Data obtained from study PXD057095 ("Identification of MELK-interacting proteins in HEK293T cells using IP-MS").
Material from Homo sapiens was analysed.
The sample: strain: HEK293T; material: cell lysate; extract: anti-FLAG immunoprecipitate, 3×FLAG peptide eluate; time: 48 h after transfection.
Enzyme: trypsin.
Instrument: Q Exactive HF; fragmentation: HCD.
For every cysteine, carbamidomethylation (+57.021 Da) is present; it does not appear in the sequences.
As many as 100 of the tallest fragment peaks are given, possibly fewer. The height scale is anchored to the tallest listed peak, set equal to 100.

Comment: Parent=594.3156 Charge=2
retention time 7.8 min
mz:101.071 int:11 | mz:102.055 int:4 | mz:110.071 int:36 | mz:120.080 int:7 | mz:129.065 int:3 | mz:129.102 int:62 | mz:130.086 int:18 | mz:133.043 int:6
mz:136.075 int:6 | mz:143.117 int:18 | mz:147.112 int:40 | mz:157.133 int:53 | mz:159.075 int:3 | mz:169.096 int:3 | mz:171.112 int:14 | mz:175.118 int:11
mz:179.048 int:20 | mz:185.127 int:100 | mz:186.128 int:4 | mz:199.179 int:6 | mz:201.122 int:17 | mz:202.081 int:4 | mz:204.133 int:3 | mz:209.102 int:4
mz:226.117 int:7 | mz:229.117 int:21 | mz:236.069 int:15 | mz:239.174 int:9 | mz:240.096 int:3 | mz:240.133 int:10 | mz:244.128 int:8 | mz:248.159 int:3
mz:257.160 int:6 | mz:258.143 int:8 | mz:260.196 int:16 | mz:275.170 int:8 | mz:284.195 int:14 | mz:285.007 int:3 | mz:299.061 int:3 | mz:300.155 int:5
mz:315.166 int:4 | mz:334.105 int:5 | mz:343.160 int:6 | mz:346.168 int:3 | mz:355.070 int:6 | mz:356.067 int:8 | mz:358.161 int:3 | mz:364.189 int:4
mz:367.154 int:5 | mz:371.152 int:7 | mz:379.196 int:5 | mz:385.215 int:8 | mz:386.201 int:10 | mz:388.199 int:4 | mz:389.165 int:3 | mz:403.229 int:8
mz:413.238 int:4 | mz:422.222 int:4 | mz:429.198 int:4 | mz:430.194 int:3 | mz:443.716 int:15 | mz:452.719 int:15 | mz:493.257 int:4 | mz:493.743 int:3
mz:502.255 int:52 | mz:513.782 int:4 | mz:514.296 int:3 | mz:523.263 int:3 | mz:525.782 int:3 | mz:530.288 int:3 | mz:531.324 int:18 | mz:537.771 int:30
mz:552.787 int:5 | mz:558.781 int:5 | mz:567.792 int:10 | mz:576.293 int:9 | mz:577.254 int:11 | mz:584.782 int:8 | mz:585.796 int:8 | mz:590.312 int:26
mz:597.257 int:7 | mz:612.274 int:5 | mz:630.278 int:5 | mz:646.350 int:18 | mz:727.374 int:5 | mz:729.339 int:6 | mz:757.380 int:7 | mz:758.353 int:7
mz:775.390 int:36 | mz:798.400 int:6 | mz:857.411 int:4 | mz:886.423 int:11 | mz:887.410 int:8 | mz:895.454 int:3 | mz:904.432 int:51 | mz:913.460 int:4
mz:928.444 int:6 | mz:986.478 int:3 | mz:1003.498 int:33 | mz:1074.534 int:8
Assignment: LAVEEDKQQK, very strong
Modifications: none; Theoretical neutral mass: 1186.6194 Da; Error: -2.3 ppm; Share of listed intensity explained: 67%; Source protein: Calcium homeostasis endoplasmic reticulum protein (CHERP, Q8IWX8); Location: 250-259; Protein's organism: Homo sapiens; Neutral mass: 1186.617 Da; Order not shown by the fragments: none
Peak annotations:
mz,ion
147.11,y1 +K
275.17,y2 +Q
403.23,y3 +Q
531.32,y4 +K
646.35,y5 +D
775.39,y6 +E
388.20,y6 2+
904.43,y7 +E
452.72,y7 2+
1003.50,y8 +V
502.26,y8 2+
1074.53,y9 +A
537.77,y9 2+
185.13,b2 +LA
284.20,b3 +V
413.24,b4 +E
913.46,b8
129.10,y1-H2O
130.09,y1-NH3
257.16,y2-H2O
258.14,y2-NH3
385.22,y3-H2O
386.20,y3-NH3
514.30,y4-NH3
315.17,y5-NH3 2+
757.38,y6-H2O
379.20,y6-H2O 2+
886.42,y7-H2O
887.41,y7-NH3
443.72,y7-H2O 2+
986.48,y8-NH3
493.74,y8-NH3 2+
895.45,b8-H2O
157.13,a2
585.80,parent-NH3 2+
143.12,internal-AV-CO
171.11,internal-AV
201.12,internal-VE-CO
229.12,internal-VE
244.13,internal-DK
300.16,internal-AVE
358.16,internal-VEE
429.20,internal-AVEE
101.07,imm. Q
102.06,imm. E